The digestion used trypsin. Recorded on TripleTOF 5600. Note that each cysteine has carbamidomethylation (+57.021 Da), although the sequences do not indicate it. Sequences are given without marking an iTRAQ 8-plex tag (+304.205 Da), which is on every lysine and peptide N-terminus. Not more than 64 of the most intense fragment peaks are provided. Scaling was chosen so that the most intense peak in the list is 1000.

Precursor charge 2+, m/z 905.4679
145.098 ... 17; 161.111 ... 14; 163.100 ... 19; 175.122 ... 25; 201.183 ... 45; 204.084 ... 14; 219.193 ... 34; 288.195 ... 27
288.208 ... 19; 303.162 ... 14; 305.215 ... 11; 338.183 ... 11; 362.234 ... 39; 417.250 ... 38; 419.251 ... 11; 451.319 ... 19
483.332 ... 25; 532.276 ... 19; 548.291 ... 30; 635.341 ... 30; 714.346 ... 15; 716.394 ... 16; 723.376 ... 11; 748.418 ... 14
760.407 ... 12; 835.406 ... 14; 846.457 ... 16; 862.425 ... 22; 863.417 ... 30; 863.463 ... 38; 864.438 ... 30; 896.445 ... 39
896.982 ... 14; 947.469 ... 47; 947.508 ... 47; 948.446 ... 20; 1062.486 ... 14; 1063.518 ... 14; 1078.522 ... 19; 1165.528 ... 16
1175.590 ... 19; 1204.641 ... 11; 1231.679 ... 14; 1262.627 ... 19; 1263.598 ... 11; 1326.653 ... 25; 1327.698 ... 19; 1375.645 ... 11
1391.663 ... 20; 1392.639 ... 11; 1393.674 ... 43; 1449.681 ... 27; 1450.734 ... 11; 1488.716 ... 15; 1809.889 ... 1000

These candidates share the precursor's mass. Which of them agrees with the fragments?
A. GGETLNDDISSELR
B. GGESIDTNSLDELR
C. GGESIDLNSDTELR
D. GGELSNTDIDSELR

Choice B (GGESIDTNSLDELR).

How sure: very strong
Fragment ions: [(175.122, "y1 +R"), (288.208, "y2 +L"), (417.250, "y3 +E"), (532.276, "y4 +D"), (947.469, "y8"), (1062.486, "y9 +D"), (1175.590, "y10 +I"), (1262.627, "y11 +S"), (1391.663, "y12 +E"), (362.234, "b1 +G"), (419.251, "b2 +G"), (548.291, "b3 +E"), (635.341, "b4 +S"), (748.418, "b5 +I"), (1078.522, "b8 +DTN"), (1393.674, "b11 +SLD"), (1375.645, "b11-H2O"), (896.445, "p-H2O^2+"), (305.215, "tag ion")]